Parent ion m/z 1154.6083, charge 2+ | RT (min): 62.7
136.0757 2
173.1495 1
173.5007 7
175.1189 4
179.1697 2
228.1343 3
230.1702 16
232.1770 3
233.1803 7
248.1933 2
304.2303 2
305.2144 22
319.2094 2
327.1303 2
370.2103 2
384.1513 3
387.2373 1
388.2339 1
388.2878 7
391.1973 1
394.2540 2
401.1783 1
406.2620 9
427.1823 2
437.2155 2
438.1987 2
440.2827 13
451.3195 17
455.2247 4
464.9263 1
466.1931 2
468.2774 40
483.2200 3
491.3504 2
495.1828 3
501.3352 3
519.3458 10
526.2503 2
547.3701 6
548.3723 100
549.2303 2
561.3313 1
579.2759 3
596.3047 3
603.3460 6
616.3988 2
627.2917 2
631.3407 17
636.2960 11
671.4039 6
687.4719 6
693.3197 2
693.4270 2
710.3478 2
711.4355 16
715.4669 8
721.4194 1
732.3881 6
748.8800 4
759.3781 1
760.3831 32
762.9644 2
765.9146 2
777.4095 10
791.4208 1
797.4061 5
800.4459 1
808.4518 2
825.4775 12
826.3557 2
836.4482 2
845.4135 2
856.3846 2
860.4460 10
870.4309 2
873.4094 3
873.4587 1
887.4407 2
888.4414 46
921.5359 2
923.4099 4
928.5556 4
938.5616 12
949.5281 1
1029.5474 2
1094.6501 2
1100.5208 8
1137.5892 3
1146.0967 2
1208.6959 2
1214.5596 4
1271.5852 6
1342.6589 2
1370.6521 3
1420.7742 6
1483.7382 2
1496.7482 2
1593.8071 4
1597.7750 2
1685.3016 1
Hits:
* (+304.21)-YYEQPDNGVLNYPK(+304.21) 99%
Monoisotopic mass: 2307.2032 Da | Mass error: -0.5 ppm | Share of listed intensity explained: 66% | Bond coverage: 12 of 13 | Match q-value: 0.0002 | From protein: Sodium/potassium-transporting ATPase subunit beta-2 (Atp1b2, P13638) | Protein positions: 134-147
Peaks accounted for: 136.0757 immonium Y; 228.1343 internal LN; 305.2144 intact tag; 327.1303 internal PDN; 384.1513 internal PDNG; 391.1973 internal LNY; 440.2827 a1; 451.3195 y1; 468.2774 b1; 483.2200 internal PDNGV; 548.3723 y2; 596.3047 internal PDNGVL; 603.3460 a2; 631.3407 b2; 693.4270 y3-18; 711.4355 y3; 732.3881 a3; 760.3831 b3; 765.9146 y11-18(2+); 808.4518 y4-17; 825.4775 y4; 860.4460 a4; 870.4309 b4-18; 888.4414 b4; 921.5359 y5-17; 938.5616 y5; 1094.6501 y7; 1100.5208 b6; 1146.0967 p-17(2+); 1208.6959 y8; 1214.5596 b7; 1271.5852 b8; 1342.6589 a9; 1370.6521 b9; 1420.7742 y10; 1483.7382 b10; 1597.7750 b11

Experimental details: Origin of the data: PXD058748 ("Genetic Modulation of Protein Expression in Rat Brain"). Sampled organism(s): Rattus norvegicus. Digestion: trypsin. The measurements used Orbitrap Fusion as the mass spectrometer and HCD for fragmentation.